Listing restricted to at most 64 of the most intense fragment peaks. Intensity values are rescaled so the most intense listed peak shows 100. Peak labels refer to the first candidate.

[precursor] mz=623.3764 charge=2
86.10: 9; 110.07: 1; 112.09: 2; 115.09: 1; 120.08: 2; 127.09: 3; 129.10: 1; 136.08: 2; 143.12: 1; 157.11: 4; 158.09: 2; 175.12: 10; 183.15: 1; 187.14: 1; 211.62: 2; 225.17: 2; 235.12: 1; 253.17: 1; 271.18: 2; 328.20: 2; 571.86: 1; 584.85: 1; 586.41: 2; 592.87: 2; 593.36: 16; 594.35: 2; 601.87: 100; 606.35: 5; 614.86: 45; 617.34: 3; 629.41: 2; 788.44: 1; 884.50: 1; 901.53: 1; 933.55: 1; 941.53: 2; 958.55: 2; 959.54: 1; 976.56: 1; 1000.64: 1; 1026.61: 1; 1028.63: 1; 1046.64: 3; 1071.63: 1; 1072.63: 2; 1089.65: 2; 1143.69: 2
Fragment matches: 175.12 is y1, 629.41 is y5, 976.56 is y8, 1089.65 is y9, 617.34 is b5, 788.44 is b6, 901.53 is b7, 958.55 is b8, 1071.63 is b9, 157.11 is y1-H2O, 158.09 is y1-NH3, 271.18 is y2-NH3, 328.20 is y3-NH3, 959.54 is y8-NH3, 1072.63 is y9-NH3, 253.17 is b2-NH3, 884.50 is b7-NH3, 941.53 is b8-NH3, 614.86 is p-NH3 2+, 86.10 is imm L/I, 112.09 is imm R-NH3, 120.08 is imm F
Assignment: RLAFEK(+43.01)LGLR
Probability correct: 90%
Backbone bonds with an ion: 7 of 9; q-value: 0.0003

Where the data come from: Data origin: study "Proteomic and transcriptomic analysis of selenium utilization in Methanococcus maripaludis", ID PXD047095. The specimen is from Methanococcus maripaludis. Sample conditions: strain: JJ (DSM 2067); genome: CP026606; material: cells; medium: McSe medium. Proteolysis was carried out with trypsin. Spectra were acquired by HCD fragmentation; the instrument was Q Exactive.